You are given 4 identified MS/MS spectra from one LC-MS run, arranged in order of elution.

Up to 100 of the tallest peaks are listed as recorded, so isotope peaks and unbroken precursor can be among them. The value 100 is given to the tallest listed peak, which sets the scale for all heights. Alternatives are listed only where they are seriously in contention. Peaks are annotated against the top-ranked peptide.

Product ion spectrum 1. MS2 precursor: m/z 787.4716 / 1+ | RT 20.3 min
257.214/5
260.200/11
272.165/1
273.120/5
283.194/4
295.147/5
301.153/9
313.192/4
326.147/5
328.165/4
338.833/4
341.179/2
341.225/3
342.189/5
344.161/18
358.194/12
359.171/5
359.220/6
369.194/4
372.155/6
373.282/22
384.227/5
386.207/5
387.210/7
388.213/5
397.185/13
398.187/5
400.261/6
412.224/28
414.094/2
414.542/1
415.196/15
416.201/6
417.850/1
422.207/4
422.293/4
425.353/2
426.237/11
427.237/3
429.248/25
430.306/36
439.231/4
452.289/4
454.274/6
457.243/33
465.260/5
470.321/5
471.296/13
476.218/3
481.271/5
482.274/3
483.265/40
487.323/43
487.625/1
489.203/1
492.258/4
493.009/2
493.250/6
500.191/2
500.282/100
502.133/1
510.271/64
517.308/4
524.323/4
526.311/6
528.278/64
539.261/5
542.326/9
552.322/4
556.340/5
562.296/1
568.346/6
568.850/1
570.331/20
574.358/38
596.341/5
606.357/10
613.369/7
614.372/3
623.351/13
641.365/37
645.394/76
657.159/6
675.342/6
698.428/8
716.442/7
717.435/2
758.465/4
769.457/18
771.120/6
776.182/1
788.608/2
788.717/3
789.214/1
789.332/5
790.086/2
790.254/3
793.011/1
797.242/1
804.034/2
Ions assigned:
260.200: y2 +LK
373.282: y3 +L
430.306: y4 +G
487.323: y5 +G
574.358: y6 +S
645.394: y7 +A
716.442: y8 +A
301.153: b4
415.196: b6 +GG
528.278: b7 +L
641.365: b8 +L
556.340: y6-H2O
698.428: y8-H2O
397.185: b6-H2O
510.271: b7-H2O
623.351: b8-H2O
500.282: a7
613.369: a8
769.457: prec-H2O
273.120: ASGG internal
341.225: GGLL internal
398.187: b6-H2O 13C
416.201: b6 13C
614.372: a8 13C
717.435: y8 13C
Peptide: AAASGGLLK
How sure: 99%
Other possibilities: none in contention
Mods: none
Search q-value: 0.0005
Taxon: Homo sapiens

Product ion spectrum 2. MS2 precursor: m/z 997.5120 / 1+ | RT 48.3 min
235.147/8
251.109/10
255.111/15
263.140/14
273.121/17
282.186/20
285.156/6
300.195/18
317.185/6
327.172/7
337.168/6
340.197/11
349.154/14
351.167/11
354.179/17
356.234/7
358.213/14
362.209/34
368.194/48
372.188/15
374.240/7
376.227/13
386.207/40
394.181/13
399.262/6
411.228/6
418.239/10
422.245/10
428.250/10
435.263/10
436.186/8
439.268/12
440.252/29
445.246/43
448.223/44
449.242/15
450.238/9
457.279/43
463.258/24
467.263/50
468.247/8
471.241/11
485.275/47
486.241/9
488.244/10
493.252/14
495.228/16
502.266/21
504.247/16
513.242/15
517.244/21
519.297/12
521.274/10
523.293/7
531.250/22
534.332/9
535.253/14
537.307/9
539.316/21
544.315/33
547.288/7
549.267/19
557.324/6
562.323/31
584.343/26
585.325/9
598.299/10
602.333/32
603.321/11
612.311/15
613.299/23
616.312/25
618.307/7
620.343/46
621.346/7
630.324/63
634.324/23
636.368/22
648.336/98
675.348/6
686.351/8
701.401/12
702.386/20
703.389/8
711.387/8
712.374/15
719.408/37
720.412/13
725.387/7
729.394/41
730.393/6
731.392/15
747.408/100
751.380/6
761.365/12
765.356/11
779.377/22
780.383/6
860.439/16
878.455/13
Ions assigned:
251.109: y2 +MT
513.242: y4 +YV
612.311: y5 +V
725.387: y6 +I
273.121: b3 +GQS
386.207: b4 +I
485.275: b5 +V
648.336: b6 +Y
747.408: b7 +V
878.455: b8 +M
495.228: y4-H2O
368.194: b4-H2O
467.263: b5-H2O
468.247: b5-NH3
630.324: b6-H2O
729.394: b7-H2O
860.439: b8-H2O
358.213: a4
457.279: a5
620.343: a6
719.408: a7
282.186: SIV-H2O internal
300.195: SIV internal
362.209: VYV internal
376.227: IVY internal
394.181: YVM internal
428.250: QSIV internal
463.258: SIVY internal
493.252: VYVM internal
621.346: a6 13C
720.412: a7 13C
730.393: b7-H2O 13C
Peptide: GQSIVYVMT
How sure: 99%
Other possibilities: none in contention
Mods: none
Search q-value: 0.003
Taxon: Homo sapiens

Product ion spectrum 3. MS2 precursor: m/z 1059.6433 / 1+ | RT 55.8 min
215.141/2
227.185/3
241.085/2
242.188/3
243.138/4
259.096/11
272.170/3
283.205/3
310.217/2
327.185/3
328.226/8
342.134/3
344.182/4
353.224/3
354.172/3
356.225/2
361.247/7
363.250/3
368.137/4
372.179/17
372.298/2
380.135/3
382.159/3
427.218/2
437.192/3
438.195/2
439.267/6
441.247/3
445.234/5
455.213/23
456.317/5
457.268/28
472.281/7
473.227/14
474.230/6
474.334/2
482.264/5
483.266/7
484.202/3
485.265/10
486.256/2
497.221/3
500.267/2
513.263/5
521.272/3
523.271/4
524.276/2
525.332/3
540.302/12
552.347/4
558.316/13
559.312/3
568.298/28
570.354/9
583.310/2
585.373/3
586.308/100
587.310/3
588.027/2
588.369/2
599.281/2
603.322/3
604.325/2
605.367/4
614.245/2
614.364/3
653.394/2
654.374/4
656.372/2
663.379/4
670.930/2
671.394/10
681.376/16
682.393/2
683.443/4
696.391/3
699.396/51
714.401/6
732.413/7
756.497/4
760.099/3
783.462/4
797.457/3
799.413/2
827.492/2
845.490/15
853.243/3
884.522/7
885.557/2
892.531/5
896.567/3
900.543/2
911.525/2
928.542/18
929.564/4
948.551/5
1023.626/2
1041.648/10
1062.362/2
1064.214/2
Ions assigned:
361.247: y3 +KTL
474.334: y4 +L
732.413: y6 +EE
845.490: y7 +I
215.141: b2 +TL
328.226: b3 +I
457.268: b4 +E
586.308: b5 +E
699.396: b6 +L
827.492: b7 +K
928.542: b8 +T
456.317: y4-H2O
585.373: y5-H2O
714.401: y6-H2O
439.267: b4-H2O
568.298: b5-H2O
681.376: b6-H2O
911.525: b8-NH3
558.316: a5
671.394: a6
900.543: a8
241.085: EE-H2O internal
242.188: LK internal
243.138: IE internal
259.096: EE internal
354.172: IEE-H2O internal
356.225: LIE internal
372.179: IEE internal
472.281: ELKT internal
485.265: LIEE internal
500.267: EELK internal
559.312: a5 13C
587.310: b5 13C
Peptide: TLIEELKTL
How sure: 99%
Other possibilities: none in contention
Mods: none
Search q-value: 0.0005
Taxon: Homo sapiens

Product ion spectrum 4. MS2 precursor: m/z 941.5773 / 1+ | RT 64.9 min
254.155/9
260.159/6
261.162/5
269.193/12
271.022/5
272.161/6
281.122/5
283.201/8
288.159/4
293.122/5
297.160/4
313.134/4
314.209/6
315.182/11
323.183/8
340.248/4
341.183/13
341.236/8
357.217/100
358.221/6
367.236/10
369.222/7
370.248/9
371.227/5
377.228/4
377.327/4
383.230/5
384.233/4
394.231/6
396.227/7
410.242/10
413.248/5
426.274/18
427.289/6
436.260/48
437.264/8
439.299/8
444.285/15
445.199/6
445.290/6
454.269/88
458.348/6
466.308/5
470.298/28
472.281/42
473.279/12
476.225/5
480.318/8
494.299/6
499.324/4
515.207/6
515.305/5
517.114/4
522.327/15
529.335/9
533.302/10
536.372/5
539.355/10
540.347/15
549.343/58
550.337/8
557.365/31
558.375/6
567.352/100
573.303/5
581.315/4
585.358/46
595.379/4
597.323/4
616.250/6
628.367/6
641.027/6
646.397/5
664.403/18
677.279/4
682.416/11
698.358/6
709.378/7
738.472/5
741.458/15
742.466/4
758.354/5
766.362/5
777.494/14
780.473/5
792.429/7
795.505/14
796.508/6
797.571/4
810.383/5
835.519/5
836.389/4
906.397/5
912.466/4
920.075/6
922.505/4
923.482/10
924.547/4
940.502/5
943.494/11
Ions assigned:
260.159: y3 +IGA
357.217: y4 +P
470.298: y5 +L
628.367: y7 +GT
741.458: y8 +L
314.209: b3 +SLL
371.227: b4 +G
472.281: b5 +T
585.358: b6 +L
682.416: b7 +P
795.505: b8 +I
454.269: b5-H2O
567.352: b6-H2O
664.403: b7-H2O
777.494: b8-H2O
444.285: a5
557.365: a6
924.547: prec-NH3
254.155: LGT-H2O internal
272.161: LGT internal
358.221: y4 13C
445.290: a5 13C
473.279: b5 13C
558.375: a6 13C
742.466: y8 13C
796.508: b8 13C
Peptide: SLLGTLPIGA
How sure: 99%
Other possibilities: none in contention
Mods: none
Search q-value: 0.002
Taxon: Homo sapiens

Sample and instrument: Taxon: Homo sapiens. Sample details: material: pancreatic islets; clinical group: non-diabetic donor; treatment: none (untreated); extract: HLA class I-bound peptides (W6/32 immunoprecipitation). The spectra come from peptides that were not subjected to protease digestion. Acquired on timsTOF SCP.